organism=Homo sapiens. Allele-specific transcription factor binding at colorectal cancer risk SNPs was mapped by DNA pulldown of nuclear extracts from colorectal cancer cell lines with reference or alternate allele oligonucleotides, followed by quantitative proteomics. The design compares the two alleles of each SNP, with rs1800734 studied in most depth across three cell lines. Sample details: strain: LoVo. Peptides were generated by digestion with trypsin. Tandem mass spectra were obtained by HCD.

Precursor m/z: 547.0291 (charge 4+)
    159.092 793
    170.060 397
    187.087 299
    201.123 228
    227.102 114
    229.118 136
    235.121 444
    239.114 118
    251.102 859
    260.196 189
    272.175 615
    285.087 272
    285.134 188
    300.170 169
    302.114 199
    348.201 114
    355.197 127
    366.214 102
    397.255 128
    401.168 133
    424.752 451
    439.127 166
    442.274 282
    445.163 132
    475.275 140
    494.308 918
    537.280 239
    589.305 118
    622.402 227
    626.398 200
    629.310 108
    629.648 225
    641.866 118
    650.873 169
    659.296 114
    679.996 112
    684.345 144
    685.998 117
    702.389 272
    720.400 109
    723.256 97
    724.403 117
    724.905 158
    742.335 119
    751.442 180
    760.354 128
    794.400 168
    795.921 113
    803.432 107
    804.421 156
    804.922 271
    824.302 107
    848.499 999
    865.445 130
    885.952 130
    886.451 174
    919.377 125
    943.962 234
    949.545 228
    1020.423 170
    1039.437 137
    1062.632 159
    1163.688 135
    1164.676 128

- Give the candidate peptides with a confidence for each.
  LWDYC(cam)FHTLTPEKPHLK 0.99

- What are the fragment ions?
  260.196	y2+
397.255	y3+
494.308	y4+
622.402	y5+
751.442	y6+
848.499	y7+
424.752	y7++
949.545	y8+
475.275	y8++
1062.632	y9+
650.873	y11++
724.403	y12++
804.421	y13++
885.952	y14++
629.310	y15+++
300.170	b2+
641.866	y11-H2O++
272.175	a2+
227.102	int PE
235.121	int PH
239.114	int HT
285.134	int FH
302.114	int WD
348.201	int PHL
355.197	int PEK
439.127	int DYC(cam)
445.163	int C(cam)FH
589.305	int PEKPH
702.389	int PEKPHL
159.092	W immonium
629.648	y15+++ isotope
724.905	y12++ isotope
804.922	y13++ isotope
886.451	y14++ isotope

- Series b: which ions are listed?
  b2.

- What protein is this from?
  Fatty acid 2-hydroxylase (FA2H, Q7L5A8), residues 354 to 370.